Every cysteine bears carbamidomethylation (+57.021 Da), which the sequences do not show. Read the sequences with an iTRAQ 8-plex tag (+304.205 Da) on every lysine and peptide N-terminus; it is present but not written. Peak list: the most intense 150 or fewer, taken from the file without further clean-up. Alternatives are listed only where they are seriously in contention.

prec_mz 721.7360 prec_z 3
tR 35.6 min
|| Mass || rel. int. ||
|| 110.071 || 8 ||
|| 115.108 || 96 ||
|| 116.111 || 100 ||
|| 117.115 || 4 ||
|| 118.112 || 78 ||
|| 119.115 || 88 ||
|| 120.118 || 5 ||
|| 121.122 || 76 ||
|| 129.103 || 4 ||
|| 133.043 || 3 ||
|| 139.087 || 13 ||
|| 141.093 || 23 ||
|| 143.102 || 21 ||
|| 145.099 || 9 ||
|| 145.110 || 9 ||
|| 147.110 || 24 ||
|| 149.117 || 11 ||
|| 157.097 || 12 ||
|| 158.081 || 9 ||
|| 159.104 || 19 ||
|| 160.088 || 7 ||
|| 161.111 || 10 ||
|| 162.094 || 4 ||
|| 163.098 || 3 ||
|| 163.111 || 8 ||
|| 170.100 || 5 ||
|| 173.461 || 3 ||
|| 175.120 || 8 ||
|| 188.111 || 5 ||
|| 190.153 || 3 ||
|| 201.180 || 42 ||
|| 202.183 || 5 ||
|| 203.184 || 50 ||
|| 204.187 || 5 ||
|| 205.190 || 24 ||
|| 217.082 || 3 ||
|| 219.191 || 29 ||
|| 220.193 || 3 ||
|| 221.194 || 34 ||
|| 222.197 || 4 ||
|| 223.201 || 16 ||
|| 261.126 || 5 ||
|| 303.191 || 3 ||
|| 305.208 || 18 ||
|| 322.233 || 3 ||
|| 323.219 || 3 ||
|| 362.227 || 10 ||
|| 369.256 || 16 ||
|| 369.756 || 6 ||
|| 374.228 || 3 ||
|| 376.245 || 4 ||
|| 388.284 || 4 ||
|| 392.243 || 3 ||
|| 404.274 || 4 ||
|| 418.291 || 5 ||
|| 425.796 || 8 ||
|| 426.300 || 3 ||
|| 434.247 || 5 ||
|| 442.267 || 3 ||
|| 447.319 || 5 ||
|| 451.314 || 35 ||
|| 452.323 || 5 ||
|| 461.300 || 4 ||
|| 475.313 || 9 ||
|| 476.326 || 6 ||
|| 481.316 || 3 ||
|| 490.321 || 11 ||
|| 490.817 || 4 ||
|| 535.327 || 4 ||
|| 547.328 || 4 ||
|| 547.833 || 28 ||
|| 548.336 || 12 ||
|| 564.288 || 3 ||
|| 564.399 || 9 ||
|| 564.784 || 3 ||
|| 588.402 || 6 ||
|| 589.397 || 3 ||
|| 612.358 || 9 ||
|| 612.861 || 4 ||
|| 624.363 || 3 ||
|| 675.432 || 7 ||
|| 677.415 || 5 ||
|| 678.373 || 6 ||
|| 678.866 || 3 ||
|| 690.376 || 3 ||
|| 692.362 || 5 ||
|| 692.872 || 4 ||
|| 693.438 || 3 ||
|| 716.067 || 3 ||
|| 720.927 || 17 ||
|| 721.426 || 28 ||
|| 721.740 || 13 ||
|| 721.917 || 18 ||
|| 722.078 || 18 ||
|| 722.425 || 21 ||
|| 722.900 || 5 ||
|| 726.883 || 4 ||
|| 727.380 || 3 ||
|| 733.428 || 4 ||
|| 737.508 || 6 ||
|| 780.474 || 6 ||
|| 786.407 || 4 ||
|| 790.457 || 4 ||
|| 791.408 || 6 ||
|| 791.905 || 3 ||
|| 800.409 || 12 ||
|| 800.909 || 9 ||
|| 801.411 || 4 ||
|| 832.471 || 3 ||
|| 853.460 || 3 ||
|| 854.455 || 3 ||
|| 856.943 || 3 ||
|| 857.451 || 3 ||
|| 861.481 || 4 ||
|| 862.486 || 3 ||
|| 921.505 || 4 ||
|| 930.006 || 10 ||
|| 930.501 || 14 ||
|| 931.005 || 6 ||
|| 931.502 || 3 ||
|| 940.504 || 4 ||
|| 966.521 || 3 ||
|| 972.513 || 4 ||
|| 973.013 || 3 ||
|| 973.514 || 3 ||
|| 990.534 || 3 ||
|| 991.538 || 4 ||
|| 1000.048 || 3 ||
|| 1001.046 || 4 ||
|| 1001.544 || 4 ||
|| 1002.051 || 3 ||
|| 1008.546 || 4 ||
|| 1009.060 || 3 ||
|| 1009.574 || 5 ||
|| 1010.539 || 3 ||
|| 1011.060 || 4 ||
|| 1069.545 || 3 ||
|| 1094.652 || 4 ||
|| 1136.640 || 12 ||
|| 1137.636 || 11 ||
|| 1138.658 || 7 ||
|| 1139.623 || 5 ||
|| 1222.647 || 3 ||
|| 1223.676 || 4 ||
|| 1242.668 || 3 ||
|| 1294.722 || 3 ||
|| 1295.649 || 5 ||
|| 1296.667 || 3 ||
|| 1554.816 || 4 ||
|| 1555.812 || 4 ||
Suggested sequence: KLEDECSELK
Match confidence: 0.99
Runners-up: none in contention
Mods: only the fixed ones
Chemical formula: C72[13C]21H159N22[15N]3O30S
Theoretical neutral mass: 2162.2021 Da
Precursor error: -7.4 ppm
Bond coverage: 9 of 9
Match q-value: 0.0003
Precursor neutral mass: 2162.186 Da
Order not shown by the fragments: none
Interpreted peaks: 115.108 = reporter ion, 116.111 = reporter ion, 117.115 = reporter ion, 118.112 = reporter ion, 119.115 = reporter ion, 120.118 = reporter ion, 121.122 = reporter ion, 133.043 = imm(C(cam)), 369.256 = b1^2, 369.756 = b1^2+i, 425.796 = b2^2, 426.300 = b2^2+i, 451.314 = y1, 481.316 = b3-H2O^2, 490.321 = b3^2, 547.833 = b4^2, 548.336 = b4^2+i, 564.399 = y2, 612.358 = b5^2, 612.861 = b5^2+i, 675.432 = y3-H2O, 692.362 = b6^2, 693.438 = y3, 716.067 = prec-NH3^3, 721.740 = prec^3, 722.078 = prec^3+i, 726.883 = b7-H2O^2, 727.380 = b7-H2O^2+i, 737.508 = b1, 780.474 = y4, 791.408 = b8-H2O^2, 791.905 = b8-H2O^2+i, 800.409 = b8^2, 800.909 = b8^2+i, 801.411 = b8^2+2i, 856.943 = b9^2, 857.451 = b9^2+i, 940.504 = y5, 1069.545 = y6, 1094.652 = b4, 1223.676 = b5

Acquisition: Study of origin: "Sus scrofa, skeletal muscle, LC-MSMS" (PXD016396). Source organism: Sus scrofa domesticus. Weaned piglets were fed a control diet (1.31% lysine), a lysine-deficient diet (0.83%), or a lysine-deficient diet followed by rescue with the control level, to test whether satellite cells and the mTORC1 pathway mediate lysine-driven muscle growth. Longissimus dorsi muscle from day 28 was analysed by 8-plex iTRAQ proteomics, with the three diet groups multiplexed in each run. Experimental condition: run type: fraction series; strain: Duroc x Landrace x Large White crossbred; material: longissimus dorsi skeletal muscle; multiplexed diets: control (1.31% lysine), lysine deficiency (0.83% lysine), lysine rescue, pooled reference; fraction: 8. The protein sample was treated with trypsin for digestion. How were the spectra acquired? On Orbitrap Fusion, using HCD.